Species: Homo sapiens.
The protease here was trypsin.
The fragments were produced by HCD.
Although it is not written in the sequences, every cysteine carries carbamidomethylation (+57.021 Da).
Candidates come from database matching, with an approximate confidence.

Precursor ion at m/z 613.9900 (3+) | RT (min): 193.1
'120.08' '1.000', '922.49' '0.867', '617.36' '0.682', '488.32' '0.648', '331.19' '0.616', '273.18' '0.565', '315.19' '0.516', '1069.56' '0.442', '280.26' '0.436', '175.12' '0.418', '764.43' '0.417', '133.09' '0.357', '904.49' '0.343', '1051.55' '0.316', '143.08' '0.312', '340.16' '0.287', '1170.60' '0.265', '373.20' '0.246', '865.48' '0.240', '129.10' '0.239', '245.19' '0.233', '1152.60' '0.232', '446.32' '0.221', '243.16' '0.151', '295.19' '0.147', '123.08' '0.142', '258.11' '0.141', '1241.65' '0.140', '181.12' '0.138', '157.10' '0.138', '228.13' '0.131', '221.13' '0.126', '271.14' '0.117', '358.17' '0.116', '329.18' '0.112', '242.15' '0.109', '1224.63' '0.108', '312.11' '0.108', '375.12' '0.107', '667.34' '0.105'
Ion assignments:
120.08 → imm. F
143.08 → b(1)+
175.12 → y(1)+
242.15 → int. LQ
271.14 → b(2)+
329.18 → int. QSL
340.16 → b(3)-H2O+
358.17 → b(3)+
488.32 → y(4)+
617.36 → y(5)+
764.43 → y(6)+
865.48 → y(7)+
904.49 → y(8)-H2O+
922.49 → y(8)+
1051.55 → y(9)-H2O+
1069.56 → y(9)+
1152.60 → y(10)-H2O+
1170.60 → y(10)+
1224.63 → y(11)-NH3+
1241.65 → y(11)+
Best hit: (carb)-VQSLQATFGTFESILR
Certainty: 99%
Other possibilities: n/a
Modifications: carbamylation on the N-terminus | Precursor mass error: -2.4 ppm | Explained intensity: 60% | Bonds covered: 12 of 15 | From protein: Cytoskeleton-associated protein 4 (CKAP4, Q07065) | Species: Homo sapiens | Precursor neutral mass: 1838.948 Da | Residues whose order the peaks leave open: L4-Q5, S13-L15